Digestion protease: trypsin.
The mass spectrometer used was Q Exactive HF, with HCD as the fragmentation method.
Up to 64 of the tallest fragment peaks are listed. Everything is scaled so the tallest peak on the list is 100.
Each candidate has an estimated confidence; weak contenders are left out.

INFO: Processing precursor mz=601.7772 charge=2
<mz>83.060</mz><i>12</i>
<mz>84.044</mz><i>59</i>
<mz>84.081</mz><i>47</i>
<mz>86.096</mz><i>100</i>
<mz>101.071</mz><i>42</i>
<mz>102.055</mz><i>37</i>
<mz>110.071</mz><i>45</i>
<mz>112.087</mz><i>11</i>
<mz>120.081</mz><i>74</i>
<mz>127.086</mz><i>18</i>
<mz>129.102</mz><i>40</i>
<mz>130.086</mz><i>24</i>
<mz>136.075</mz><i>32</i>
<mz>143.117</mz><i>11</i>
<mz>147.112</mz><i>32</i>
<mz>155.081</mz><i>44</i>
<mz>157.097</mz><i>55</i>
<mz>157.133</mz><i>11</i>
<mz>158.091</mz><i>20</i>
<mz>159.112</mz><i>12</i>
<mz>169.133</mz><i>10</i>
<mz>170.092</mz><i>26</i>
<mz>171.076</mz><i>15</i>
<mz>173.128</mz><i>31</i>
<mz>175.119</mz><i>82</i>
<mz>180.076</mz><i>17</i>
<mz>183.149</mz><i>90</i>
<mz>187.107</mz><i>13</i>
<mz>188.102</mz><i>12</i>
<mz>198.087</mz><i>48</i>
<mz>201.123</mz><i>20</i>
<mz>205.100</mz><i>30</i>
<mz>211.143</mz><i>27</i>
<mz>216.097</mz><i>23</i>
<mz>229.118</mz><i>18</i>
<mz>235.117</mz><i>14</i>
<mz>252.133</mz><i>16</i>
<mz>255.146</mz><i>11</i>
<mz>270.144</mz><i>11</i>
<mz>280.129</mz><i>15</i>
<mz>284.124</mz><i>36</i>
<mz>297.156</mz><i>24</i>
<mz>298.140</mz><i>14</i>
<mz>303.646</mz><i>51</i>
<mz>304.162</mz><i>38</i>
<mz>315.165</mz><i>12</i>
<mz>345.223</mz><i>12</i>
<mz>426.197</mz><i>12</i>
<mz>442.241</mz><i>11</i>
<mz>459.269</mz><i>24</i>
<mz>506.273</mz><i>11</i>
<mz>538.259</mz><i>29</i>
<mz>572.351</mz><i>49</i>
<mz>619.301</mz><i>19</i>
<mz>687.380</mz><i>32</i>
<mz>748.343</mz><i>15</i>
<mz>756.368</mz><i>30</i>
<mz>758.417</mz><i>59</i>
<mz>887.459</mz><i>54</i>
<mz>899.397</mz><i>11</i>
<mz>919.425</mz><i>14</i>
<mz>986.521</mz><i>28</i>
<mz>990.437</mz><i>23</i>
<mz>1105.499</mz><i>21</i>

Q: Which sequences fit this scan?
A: PGEYSYFSPR
Match confidence: almost certain
Lower-ranked matches: none

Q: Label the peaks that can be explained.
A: 84.044 Imm-E-H2O, 102.055 Imm-E, 112.087 Imm-R-NH3, 120.081 Imm-F, 127.086 a2, 136.075 Imm-Y, 155.081 b2, 158.091 y1-NH3, 175.119 y1, 255.146 y2-NH3, 284.124 b3, 506.273 y4, 756.368 y6, 919.425 y7, 1105.499 y9

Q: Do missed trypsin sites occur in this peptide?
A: Zero missed sites.

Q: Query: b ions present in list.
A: b2 and b3.

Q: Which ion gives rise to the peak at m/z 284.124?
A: m/z 284.124, ion b3, the first 3 residues (PGE), charge 1+.